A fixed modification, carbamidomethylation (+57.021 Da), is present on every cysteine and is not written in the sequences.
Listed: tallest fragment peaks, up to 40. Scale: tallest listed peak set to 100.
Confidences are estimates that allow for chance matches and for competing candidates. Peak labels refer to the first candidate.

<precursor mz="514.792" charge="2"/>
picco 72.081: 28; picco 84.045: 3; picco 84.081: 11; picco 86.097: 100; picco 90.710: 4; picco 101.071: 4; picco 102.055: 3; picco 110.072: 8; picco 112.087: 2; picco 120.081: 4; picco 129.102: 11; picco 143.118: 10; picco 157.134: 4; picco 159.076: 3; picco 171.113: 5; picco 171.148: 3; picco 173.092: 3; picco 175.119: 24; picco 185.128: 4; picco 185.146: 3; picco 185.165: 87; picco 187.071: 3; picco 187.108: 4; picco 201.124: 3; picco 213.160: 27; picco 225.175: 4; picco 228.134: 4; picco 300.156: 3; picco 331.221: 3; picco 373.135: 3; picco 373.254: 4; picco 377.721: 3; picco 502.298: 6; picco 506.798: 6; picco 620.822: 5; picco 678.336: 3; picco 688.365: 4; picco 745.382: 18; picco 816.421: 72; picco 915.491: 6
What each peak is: y_1 175.119, y_3 373.254, y_4 502.298, y_6 688.365, y_7 745.382, y_8 816.421, y_9 915.491, b_2 213.160, a_2 185.165, int(VA-CO) 143.118, int(GE-CO) 159.076, int(VA) 171.113, int(GE) 187.071, int(VAG) 228.134, int(GGEE) 373.135, imm. V 72.081, imm. E-H2O 84.045, imm. L/I 86.097, imm. E 102.055, imm. R-NH3 112.087
Possible peptides:
1) IVAGGEEVVR, high
Calculated monoisotopic mass: 1027.5662 Da; Cleavages seen: 7 of 9; Protein match: TerD family protein (OGH68_24290, A0ABY6IBB1); Position in protein: 116-125; Measured neutral mass: 1027.569 Da; Residues whose order the peaks leave open: G5-E6

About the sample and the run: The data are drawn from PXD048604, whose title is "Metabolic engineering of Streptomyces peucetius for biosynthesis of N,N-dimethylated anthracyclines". Biological source: Streptomyces peucetius subsp. caesius. Digestion was done with trypsin. How were the spectra acquired? On Q Exactive HF, using HCD.